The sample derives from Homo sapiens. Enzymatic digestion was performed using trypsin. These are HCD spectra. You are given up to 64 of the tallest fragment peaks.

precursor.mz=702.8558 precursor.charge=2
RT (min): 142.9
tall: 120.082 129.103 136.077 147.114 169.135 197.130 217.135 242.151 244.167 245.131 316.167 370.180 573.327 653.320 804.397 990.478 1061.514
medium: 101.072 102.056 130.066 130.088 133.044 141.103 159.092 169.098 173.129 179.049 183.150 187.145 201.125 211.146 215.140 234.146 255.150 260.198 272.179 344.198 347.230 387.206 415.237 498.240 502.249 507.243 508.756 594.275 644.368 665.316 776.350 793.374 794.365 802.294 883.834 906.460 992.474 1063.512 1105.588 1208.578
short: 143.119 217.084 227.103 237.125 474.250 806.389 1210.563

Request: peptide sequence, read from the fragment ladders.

Precursor neutral mass is 1403.697 Da (m/z 702.8558, charge state 2+).

From the C-terminus, the y series, with water plus one proton (19.018) as its origin:
y1 147.114: +128.096 = K
y2 260.198: +113.084 = L/I
y3 347.230: +87.032 = S
y5 573.327: +226.097 = tentatively E + P, order unknown
y6 644.368: +71.041 = A
y7 804.397: +160.029 = C(+57.02)
y8 990.478: +186.081 = W
y9 1061.514: +71.036 = A
y10 1208.578: +147.064 = F
Last y -> MH+ (whole peptide): 196.13 = tentatively P + V, order unknown

b fragments, read from the N-terminus, starting with one proton (1.007):
b2 197.130: +196.123 = tentatively P + V, order unknown
b3 344.198: +147.068 = F
b4 415.237: +71.039 = A

The steps fix [gap 196.123]FAWC[Carbamidomethyl]A[gap 226.097]SLK, where a mass stands for residues that they leave open. L = Leu or Ile.

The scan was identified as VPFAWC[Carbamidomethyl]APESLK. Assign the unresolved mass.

The gap of 196.123 is VP, calculated 196.121.
The gap of 226.097 is PE, calculated 226.095.
Its calculated mass is 1403.691 Da, and the precursor gives 1403.697.

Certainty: near certain, 99%
Peak assignments: 120.082 (immonium F), 316.167 (PFA internal), 197.130 (b2+), 573.327 (y5+), 653.320 (y11++), 990.478 (y8+), 129.103 (y1-H2O+), 804.397 (y7+), 147.114 (y1+), 1061.514 (y9+), 169.135 (a2+), 1208.578 (y10+), 159.092 (immonium W), 644.368 (y6+), 130.088 (y1-NH3+), 415.237 (b4+), 347.230 (y3+), 344.198 (b3+), 502.249 (PFAW internal), 260.198 (y2+), 133.044 (immonium C(cam)), 102.056 (immonium E)